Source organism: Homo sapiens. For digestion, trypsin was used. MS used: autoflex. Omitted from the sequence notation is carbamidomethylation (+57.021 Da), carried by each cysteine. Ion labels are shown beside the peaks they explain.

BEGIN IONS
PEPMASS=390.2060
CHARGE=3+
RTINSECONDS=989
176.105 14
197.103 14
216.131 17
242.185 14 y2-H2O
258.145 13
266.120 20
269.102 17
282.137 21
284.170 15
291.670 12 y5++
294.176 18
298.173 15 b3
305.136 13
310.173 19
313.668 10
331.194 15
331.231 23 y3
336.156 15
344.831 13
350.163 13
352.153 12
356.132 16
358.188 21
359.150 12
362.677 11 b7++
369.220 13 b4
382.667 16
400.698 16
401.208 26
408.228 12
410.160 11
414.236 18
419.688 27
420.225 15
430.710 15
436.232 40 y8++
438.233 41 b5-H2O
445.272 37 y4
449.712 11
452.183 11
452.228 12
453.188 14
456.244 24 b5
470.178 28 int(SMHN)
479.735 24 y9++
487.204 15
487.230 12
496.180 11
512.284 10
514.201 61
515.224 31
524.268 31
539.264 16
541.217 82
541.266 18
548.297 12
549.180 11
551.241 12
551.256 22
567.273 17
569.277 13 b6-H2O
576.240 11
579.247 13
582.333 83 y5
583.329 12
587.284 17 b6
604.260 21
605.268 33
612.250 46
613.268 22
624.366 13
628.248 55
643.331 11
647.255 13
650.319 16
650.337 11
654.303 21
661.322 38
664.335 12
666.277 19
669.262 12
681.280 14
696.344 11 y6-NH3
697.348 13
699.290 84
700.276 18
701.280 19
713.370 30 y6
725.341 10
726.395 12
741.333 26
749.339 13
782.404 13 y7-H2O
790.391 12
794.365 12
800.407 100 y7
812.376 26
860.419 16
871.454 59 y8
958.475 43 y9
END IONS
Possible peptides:
#1 PLSASMHNAIK, 99%
Modified residues: none
Molecular formula: C50H85N15O15S
Bonds covered: 7 of 10
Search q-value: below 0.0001
From protein: Translation initiation factor eIF2B subunit delta (EIF2B4, Q9UI10)
Protein positions: 268-278
Observed mass: 1167.596 Da
Order not fixed by the main ion series: P1-L2, A9-K11